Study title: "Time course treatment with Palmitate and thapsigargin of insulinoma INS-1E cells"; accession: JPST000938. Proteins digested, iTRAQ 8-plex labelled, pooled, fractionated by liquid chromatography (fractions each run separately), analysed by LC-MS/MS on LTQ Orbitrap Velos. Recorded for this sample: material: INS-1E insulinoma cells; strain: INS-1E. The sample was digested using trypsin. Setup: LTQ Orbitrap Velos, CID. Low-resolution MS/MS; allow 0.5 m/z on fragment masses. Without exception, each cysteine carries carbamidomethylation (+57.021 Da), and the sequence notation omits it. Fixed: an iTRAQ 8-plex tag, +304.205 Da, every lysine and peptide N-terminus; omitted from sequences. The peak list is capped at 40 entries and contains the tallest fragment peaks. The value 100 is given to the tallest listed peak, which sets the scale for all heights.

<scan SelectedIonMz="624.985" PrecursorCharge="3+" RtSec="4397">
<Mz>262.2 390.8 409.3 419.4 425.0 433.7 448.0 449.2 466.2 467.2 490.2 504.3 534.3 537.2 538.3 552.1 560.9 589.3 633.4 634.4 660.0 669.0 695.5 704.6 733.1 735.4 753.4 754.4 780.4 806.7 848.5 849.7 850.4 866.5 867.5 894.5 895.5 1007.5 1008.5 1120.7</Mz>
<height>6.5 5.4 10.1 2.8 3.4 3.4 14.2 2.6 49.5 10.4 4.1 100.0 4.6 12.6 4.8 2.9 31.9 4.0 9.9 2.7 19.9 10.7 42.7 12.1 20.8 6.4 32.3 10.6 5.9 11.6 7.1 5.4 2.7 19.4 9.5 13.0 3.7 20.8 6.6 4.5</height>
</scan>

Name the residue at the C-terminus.
It is arginine (R).

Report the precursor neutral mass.
Neutral mass: 1871.933 Da; formula: (m/z − 1.00728) × 3.

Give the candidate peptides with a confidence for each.
NDVM[Oxidation]NLLESAGFSR (0.99)

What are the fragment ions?
262.2 [y2], 409.3 [y3], 419.4 [b1], 433.7 [y8^2], 448.0 [b5^2], 466.2 [y4], 467.2 [y4+i], 490.2 [y9^2], 504.3 [b6^2], 534.3 [b2], 537.2 [y5], 560.9 [b7^2], 633.4 [b3], 634.4 [b3+i], 660.0 [b9-H2O^2], 669.0 [b9^2], 695.5 [b10-H2O^2], 704.6 [b10^2], 733.1 [b11^2], 735.4 [y7-H2O], 753.4 [y7], 754.4 [y7+i], 780.4 [b4], 806.7 [b12^2], 848.5 [y8-H2O], 866.5 [y8], 867.5 [y8+i], 894.5 [b5], 895.5 [b5+i], 1007.5 [b6], 1008.5 [b6+i], 1120.7 [b7]

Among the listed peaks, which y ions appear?
y2, y3, y4, y5, y7, y8 and y9.

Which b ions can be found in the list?
b1, b2, b3, b4, b5, b6, b7, b9, b10, b11 and b12.